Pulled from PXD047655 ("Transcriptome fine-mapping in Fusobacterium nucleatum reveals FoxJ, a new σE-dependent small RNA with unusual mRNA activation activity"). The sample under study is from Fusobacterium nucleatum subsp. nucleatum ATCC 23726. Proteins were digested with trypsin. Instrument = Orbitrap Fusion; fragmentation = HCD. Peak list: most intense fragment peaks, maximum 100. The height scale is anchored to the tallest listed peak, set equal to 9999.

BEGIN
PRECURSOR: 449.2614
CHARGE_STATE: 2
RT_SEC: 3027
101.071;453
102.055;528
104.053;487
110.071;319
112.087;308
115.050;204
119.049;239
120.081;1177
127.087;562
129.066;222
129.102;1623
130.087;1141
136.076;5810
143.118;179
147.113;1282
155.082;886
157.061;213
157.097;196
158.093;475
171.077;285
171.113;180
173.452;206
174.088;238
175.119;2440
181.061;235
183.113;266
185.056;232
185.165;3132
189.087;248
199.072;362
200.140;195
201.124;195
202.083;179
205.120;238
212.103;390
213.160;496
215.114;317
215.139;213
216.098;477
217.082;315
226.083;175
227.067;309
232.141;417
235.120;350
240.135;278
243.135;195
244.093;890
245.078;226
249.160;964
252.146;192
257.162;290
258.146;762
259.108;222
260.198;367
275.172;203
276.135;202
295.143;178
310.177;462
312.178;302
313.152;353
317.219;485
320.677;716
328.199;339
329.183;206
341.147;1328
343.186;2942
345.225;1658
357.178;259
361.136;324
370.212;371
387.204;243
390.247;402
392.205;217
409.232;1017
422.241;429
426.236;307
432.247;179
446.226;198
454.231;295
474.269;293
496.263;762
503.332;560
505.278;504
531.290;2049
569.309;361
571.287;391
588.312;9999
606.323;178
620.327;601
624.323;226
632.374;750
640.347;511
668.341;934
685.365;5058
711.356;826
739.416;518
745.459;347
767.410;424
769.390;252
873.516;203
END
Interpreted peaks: imm. E (102.055) | imm. R-NH3 (112.087) | GG internal (115.050) | PG-CO internal (127.087) | IG-CO internal (143.118) | PG internal (155.082) | y1-NH3 (158.093) | IG internal (171.113) | y1 (175.119) | a2 (185.165) | PGG internal (212.103) | b2 (213.160) | y2-NH3 (215.114) | EI-CO internal (215.139) | GGE-H2O internal (226.083) | y2 (232.141) | EI internal (243.135) | GGE internal (244.093) | y3-NH3 (328.199) | PGGE internal (341.147) | y7(2+) (343.186) | y3 (345.225) | PGGEI internal (454.231) | y4 (474.269) | y5 (531.290) | y6-NH3 (571.287) | y6 (588.312) | y7-NH3 (668.341) | y7 (685.365)
First choice: VLPGGEIGR
P(correct): 99%
Modifications: none
Error: +0.3 ppm
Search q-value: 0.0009
Protein: Outer membrane autotransporter barrel domain protein (HMPREF0397_0489, D5RBA4)
Location: 614-622
Protein's organism: Fusobacterium nucleatum
Observed mass: 896.508 Da
Further peaks fit a co-eluting peptide: INEDGAIEISKR [z=3] - b3 (357.178) | y3 (390.247) | y4 (503.332) | y5 (632.374) | y6 (745.459) | y8 (873.516)